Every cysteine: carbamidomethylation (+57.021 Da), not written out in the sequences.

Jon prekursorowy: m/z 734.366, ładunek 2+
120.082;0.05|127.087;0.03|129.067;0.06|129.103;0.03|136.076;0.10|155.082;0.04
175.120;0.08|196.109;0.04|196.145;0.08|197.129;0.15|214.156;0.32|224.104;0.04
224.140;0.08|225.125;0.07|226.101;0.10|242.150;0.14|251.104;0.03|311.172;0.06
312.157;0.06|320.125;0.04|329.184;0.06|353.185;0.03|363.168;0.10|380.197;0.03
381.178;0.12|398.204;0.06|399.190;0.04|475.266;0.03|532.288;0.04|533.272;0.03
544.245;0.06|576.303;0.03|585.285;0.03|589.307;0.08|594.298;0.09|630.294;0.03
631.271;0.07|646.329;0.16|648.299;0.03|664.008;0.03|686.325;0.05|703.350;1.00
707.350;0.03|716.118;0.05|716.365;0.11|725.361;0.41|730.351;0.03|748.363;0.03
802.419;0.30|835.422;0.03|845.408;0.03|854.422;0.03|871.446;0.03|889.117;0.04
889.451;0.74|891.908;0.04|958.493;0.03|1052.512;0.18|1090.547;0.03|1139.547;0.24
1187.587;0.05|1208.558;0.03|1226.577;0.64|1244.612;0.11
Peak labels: 175.120 = y1 +R; 475.266 = y5; 532.288 = y6 +G; 589.307 = y7 +G; 646.329 = y8 +G; 703.350 = y9 +G; 802.419 = y10 +V; 889.451 = y11 +S; 1052.512 = y12 +Y; 1139.547 = y13 +S; 1226.577 = y14 +S; 242.150 = b2 +QL; 329.184 = b3 +S; 686.325 = y9-NH3; 871.446 = y11-H2O; 1208.558 = y14-H2O; 224.140 = b2-H2O; 225.125 = b2-NH3; 311.172 = b3-H2O; 312.157 = b3-NH3; 398.204 = b4-H2O; 399.190 = b4-NH3; 648.299 = b6-H2O; 214.156 = a2; 725.361 = precursor-H2O²⁺; 251.104 = internal SY; 136.076 = immonium Y
Assignment: QLSSYSVGGGGGGSVR, very strong
PTMs: none | Bond coverage: 11 of 15 | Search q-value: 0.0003 | Source protein: IF rod domain-containing protein (LOC110074871, A0ABM5GM12)

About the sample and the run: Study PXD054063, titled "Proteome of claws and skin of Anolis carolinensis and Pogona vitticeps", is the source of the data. Organisms in this study: Anolis carolinensis and Pogona vitticeps. Tissue lysed in urea/thiourea/CHAPSO/DTT at 70 °C, homogenized, reduced, alkylated, SP3 bead cleanup, trypsin/LysC digestion, SPE; nano-LC Ultimate 3000 with Orbitrap Exploris 480 and FAIMS. Experimental condition: material: back skin. Enzymatic digestion was performed using trypsin. Fragmentation: HCD; instrument: Orbitrap Exploris 480.